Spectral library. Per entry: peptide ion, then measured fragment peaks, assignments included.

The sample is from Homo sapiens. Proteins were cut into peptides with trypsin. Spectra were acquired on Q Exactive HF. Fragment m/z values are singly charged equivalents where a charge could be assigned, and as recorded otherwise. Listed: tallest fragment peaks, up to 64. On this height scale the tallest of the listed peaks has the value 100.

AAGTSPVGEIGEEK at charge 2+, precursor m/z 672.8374
147.112/22% = y1|155.081/6%|155.117/12%|157.097/7%|158.092/6%
159.076/9%|169.133/11%|171.076/10%|175.118/22%|183.112/18%
185.092/7%|187.070/5%|187.107/5%|197.128/9%|200.105/13% = b3
200.139/63%|201.086/10%|211.108/6%|212.103/11% = internal AGT-H2O|217.169/26%
218.149/7%|228.097/9%|228.133/29%|230.113/8% = internal AGT|241.082/8%
244.165/24%|251.102/10%|256.125/8%|258.107/10%|258.143/9% = y2-H2O
259.092/11%|276.155/11% = y2|283.138/8% = b4-H2O|301.150/6% = b4|310.175/52%
312.118/8%|325.150/6%|330.132/17%|343.161/6% = internal GTSP|352.161/9%
356.190/8%|359.203/8%|365.187/5%|370.171/12% = b5-H2O|383.192/8% = internal PVGE
395.202/6%|462.217/22% = y4|470.228/8%|511.238/7%|560.275/12%
575.302/22% = y5|621.294/7%|640.812/12%|682.336/5%|761.366/48% = y7
787.295/6%|858.361/12%|860.421/11%|939.469/5% = y9-H2O|957.488/100% = y9
980.442/10%|988.404/8%|1044.518/29% = y10|1098.439/15%
Conf.: confident

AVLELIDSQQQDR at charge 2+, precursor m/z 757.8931
147.076/7%|147.112/9%|147.341/5%|159.091/12%|167.056/5%
167.080/5%|169.097/8%|171.112/45% = b2|173.128/11%|175.118/55% = y1
181.060/5%|185.130/7%|199.181/6%|201.124/10%|213.159/6% = internal VL
215.138/24% = internal LE-CO|218.069/18%|218.102/20%|218.123/15%|218.148/6%
219.114/7%|243.133/62% = internal LE|272.167/5%|284.196/30% = b3|288.152/6%
290.147/9% = y2|292.128/7%|299.062/12%|314.170/7%|326.176/6%
356.217/16% = internal LEL|370.195/6%|385.246/9% = a4|413.238/31% = b4|418.207/9% = y3
427.257/7%|481.300/7%|498.324/11%|546.257/8% = y4|592.280/5%
618.528/5%|674.321/12% = y5|689.301/8%|723.371/16%|761.351/69% = y6
821.369/7%|859.348/8% = y7-NH3|876.383/96% = y7|944.450/7%|968.464/9%
973.360/8%|989.461/100% = y8|1085.515/7% = y9-NH3|1102.539/62% = y9|1231.576/40% = y10
1344.661/26% = y11|1459.031/7%
Conf.: confident

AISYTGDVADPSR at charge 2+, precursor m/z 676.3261
147.113/6%|155.081/9%|157.133/19% = a2|158.092/6% = y1-NH3|171.113/5%
173.092/23%|175.119/26% = y1|183.076/13%|185.128/12% = b2|186.088/10%
199.107/9%|201.087/42%|201.123/4%|213.086/4%|217.137/8%
223.108/9%|227.102/6%|232.142/5%|243.108/11%|245.161/5%
246.156/9%|254.149/4% = b3-H2O|268.165/5%|274.187/8%|296.160/15%
315.129/4%|319.172/13%|328.148/4%|353.182/8%|356.193/4%
359.203/32% = y3|382.208/5%|399.176/5%|466.241/26%|482.225/4%
545.261/5% = y5|560.277/16%|595.282/32%|644.337/7% = y6|647.294/8%
659.348/9%|665.293/4%|706.310/4%|724.325/41%|759.351/4%
768.305/4%|791.368/9%|795.362/69%|816.383/11% = y8|822.402/4%
876.398/6%|905.409/10%|917.431/12% = y9|918.417/5%|923.417/12%
980.440/33%|993.427/11%|1020.431/8%|1037.462/100%|1078.534/5%
1080.492/5% = y10|1124.516/11%|1150.543/14%|1167.531/7% = y11
Conf.: confident

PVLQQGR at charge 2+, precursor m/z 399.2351
147.113/7%|158.093/5% = y1-NH3|169.133/63% = a2|175.119/19% = y1|195.075/3%
197.128/26% = b2|200.139/3%|217.282/5%|217.308/14%|225.098/2%
226.120/3%|232.139/3% = y2|239.116/2%|242.149/3% = internal LQ|244.165/3%
249.159/4%|251.101/4%|252.108/5%|304.502/5%|310.169/3%
310.212/4% = b3|312.180/2%|322.187/6%|324.129/7%|325.164/3%
331.150/3%|343.171/5% = y3-NH3|360.198/5% = y3|381.155/2%|383.215/2%
389.723/2%|435.393/2%|438.172/6%|449.351/2%|457.250/3%
470.251/4%|471.230/7% = y4-NH3|480.226/3%|488.255/22% = y4|506.235/3%
523.264/5%|551.257/9%|566.310/2%|580.267/3%|601.342/100% = y5
601.451/5%|636.346/8%|651.317/2%|661.291/7%|666.285/5%
700.410/41% = y6
Conf.: confident